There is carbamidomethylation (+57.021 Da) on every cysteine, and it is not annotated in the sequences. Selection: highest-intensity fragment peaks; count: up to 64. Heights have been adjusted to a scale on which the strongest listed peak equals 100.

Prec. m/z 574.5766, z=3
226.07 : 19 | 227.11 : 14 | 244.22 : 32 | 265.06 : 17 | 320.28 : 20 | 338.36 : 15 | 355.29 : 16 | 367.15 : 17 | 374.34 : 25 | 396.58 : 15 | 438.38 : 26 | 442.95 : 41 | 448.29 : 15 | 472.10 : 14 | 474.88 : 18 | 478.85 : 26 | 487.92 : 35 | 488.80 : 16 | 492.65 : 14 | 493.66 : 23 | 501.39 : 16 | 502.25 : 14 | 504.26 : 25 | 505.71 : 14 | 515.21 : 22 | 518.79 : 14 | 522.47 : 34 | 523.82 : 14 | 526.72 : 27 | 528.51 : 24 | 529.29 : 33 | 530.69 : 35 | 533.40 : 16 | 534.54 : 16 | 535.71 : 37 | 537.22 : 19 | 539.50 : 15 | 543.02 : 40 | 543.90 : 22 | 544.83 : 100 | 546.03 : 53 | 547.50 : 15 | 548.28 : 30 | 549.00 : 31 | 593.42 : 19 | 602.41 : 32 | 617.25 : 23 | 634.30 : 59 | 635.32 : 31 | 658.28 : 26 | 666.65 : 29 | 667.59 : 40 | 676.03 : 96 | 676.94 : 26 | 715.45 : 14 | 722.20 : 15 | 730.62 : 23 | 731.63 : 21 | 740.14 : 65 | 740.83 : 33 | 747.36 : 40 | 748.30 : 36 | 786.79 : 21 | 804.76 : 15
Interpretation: NEKFDFGHW(+31.99)GHCR
Confidence: 85%
Mods: dioxidation on W9
Elemental formula: C75H100N24O22S
Explained intensity: 32%
Observed mass: 1720.708 Da
What each peak is:
ion	m/z
y8++	544.83
y10++	676.03
y11++	740.14
b5	634.30
y6++	442.95
y5	747.36
y4	529.29
y9++	602.41
b2	244.22
b5 13C	635.32
b4-H2O	501.39
y3	472.10

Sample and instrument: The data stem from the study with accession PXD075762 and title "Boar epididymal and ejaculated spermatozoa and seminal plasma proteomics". Organism: Sus scrofa domesticus. Sample details: strain: Pietrain; material: ejaculated spermatozoa; health: mature fertile; fraction: gel band 19; extract: SDS extraction, SDS-PAGE in-gel tryptic digest. Enzyme: trypsin. Tandem mass spectra were obtained on LTQ Orbitrap Velos by means of CID fragmentation. The fragment scans are low resolution (about ±0.5 m/z).